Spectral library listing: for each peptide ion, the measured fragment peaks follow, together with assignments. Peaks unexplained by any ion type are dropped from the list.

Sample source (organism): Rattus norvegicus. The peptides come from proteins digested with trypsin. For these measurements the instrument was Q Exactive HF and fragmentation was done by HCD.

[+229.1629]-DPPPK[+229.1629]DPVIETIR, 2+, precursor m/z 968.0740
175.1192 / 51 <y1>; 230.1710 / 76 <tag ion>; 345.1976 / 407 <b1>; 389.2545 / 34 <y3>; 442.2544 / 30 <b2>;
698.9236 / 44 <y10++>; 747.4509 / 82 <y11++>; 764.4525 / 174 <int. PPPK[+229.1629]D>; 795.9764 / 1000 <y12++>; 827.5001 / 405 <y7>;
959.5577 / 25 <p-NH3++>; 960.0576 / 32 <p-NH3++ isotope>; 1108.6429 / 101 <b6>; 1590.9469 / 154 <y12>
Match confidence: 99%

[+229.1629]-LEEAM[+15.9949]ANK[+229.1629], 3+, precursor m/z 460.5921
102.0557 / 103 <immonium E>; 230.1705 / 1000 <tag ion>; 376.2760 / 927 <y1>; 439.2581 / 151 <p-CH4SO+++>; 472.2995 / 199 <b2>;
490.3201 / 534 <y2>; 561.3566 / 518 <y3>; 601.3419 / 681 <b3>; 644.3869 / 128 <a4>; 654.3729 / 132 <b4-H2O>;
672.3788 / 886 <b4>
Match confidence: 99%

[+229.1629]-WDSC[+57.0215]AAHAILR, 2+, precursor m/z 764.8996
110.0714 / 159 <immonium H>; 175.1194 / 425 <y1>; 230.1707 / 1000 <tag ion>; 529.2387 / 110 <b7++>; 531.2803 / 178 <b2>;
564.7599 / 145 <b8++>; 621.3071 / 183 <b9++>; 755.8864 / 159 <p-H2O++>; 756.3882 / 223 <p-NH3++>; 920.4048 / 117 <b6>;
998.5229 / 150 <y9>
Match confidence: 99%